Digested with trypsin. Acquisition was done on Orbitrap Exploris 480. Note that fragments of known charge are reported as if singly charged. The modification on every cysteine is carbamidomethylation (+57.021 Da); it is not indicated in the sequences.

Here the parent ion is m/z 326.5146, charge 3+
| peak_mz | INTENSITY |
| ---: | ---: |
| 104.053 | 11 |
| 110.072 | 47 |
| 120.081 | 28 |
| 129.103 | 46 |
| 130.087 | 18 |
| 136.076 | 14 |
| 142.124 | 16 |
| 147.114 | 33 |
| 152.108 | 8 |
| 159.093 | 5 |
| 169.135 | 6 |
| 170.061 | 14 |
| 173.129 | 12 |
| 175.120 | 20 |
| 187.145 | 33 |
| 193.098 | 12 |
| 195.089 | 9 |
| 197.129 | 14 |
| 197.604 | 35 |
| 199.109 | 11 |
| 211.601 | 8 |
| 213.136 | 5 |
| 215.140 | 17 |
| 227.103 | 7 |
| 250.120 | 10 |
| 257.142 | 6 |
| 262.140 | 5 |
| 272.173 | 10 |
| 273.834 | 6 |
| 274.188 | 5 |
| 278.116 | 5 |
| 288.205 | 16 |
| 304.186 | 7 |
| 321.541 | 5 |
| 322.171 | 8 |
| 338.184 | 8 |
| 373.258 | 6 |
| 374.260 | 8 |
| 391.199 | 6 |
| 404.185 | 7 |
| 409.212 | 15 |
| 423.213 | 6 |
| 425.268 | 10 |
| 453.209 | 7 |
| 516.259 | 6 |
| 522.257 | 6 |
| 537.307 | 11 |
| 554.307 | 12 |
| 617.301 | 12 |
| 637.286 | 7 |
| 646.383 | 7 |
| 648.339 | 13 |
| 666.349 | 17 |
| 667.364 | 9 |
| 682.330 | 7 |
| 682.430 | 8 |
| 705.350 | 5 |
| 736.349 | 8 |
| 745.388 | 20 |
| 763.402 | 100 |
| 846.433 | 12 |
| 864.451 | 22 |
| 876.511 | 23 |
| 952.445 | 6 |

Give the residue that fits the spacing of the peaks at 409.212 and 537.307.
Observed 128.095, residue mass 128.095, matched to lysine (K).

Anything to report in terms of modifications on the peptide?
Negative.

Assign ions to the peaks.
y1+	147.114
y2+	262.140
y3+	409.212
y4+	537.307
y5+	666.349
y6+	763.402
y7+	864.451
b2+	215.140
y1-H2O+	129.103
y1-NH3+	130.087
y3-H2O+	391.199
y5-H2O+	648.339
y6-H2O+	745.388
y7-H2O+	846.433
b2-H2O+	197.129
a2+	187.145
int(TP)	199.109
int(PE)	227.103
int(PEKFD)	617.301
Imm-F	120.081

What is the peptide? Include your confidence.
LTPEKFDK
Est. probability: 0.99

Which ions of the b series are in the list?
b2.

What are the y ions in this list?
y1, y2, y3, y4, y5, y6 and y7.

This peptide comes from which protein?
Eukaryotic translation initiation factor 4 gamma 2 (EIF4G2, P78344), residues 88 to 95.